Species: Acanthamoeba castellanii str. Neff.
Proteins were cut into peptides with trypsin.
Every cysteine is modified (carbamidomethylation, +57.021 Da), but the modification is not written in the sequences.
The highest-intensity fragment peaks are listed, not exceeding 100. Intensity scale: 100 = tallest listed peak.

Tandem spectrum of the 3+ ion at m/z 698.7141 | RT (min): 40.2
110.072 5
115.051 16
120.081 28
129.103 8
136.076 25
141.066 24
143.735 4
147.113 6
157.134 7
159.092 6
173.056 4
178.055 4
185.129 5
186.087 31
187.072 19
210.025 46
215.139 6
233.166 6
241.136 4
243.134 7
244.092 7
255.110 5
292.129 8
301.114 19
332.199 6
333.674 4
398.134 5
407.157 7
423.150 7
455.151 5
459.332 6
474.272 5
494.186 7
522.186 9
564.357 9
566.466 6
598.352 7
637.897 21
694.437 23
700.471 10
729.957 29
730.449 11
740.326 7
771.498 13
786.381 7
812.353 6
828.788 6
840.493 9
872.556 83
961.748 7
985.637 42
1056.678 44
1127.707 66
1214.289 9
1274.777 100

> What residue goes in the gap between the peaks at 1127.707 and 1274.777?
The distance between the peaks is 147.070, which fits the residue mass of phenylalanine (F), 147.068.

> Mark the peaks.
y12+ 1274.777, y8+ 872.556, y11+ 1127.707, y10+ 1056.678, y9+ 985.637, b3+ 186.087, y14++ 729.957, F immonium 120.081, Y immonium 136.076, y13++ 694.437, y12++ 637.897, b4+ 301.114, int AD 187.072, b2+ 115.051, y7+ 771.498, y6+ 700.471, y11++ 564.357, int GYA 292.129, y1-H2O+ 129.103, int DGYA 407.157, int GAD 244.092, int AI-CO 157.134, y1+ 147.113, int IT 215.139, y4+ 459.332, int AIF 332.199, b6-H2O+ 455.151, b5-H2O+ 398.134, int AI 185.129, int DG 173.056

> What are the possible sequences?
GGADDGYAIFAAITAIQALKK, 99%

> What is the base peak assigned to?
What appears at m/z 1274.777 is y12+, namely the last 12 residues (FAAITAIQALKK), charge 1+.

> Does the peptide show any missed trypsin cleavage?
Missed sites: 1, after K20.

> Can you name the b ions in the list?
b2, b3 and b4.

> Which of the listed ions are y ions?
y1, y4, y6, y7, y8, y9, y10, y11, y12, y13 and y14.